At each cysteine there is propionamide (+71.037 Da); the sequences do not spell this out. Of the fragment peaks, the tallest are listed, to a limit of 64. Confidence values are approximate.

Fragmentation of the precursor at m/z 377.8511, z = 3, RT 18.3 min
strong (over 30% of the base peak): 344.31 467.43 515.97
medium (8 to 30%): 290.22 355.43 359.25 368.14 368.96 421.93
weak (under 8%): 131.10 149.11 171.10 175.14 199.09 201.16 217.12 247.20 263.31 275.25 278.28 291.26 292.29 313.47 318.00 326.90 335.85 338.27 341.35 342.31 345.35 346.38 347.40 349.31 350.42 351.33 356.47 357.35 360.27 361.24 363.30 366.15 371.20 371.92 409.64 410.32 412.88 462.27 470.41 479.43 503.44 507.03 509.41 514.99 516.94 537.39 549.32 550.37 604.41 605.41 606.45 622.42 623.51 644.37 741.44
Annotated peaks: 175.14 y1 +R; 290.22 y2 +D; 462.27 y4 +GD; 549.32 y5 +S; 467.43 y8++ +DRI; 515.97 y9++ +P; 344.31 y9+++; 199.09 b2 +TP; 292.29 b5++ +DRI; 335.85 b6++ +S; 421.93 b8++ +GD; 479.43 b9++ +D; 355.43 b7-H2O++; 171.10 a2; 550.37 y5 M+1
Peptide: TPDRISGDDR (99%)
Calculated mass: 1130.5316 Da
Mass error: -0.1 ppm
Bonds covered: 6 of 9
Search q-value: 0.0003
Taxon: Clostridioides difficile
Measured neutral mass: 1130.531 Da

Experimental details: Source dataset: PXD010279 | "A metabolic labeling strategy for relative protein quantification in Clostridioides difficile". Sample species: Clostridioides difficile 630. Sample conditions: strain: 630Δerm; material: cells; extract: cytosolic protein fraction; medium: brain heart infusion (BHI) complex medium; time: late exponential phase; internal standard: 15N-labelled cells grown on 15N-CDCM. Proteolysis: trypsin. Recorded with CID fragmentation (instrument: LTQ Orbitrap Velos). Fragments were measured at unit resolution, so match them within 0.5 m/z.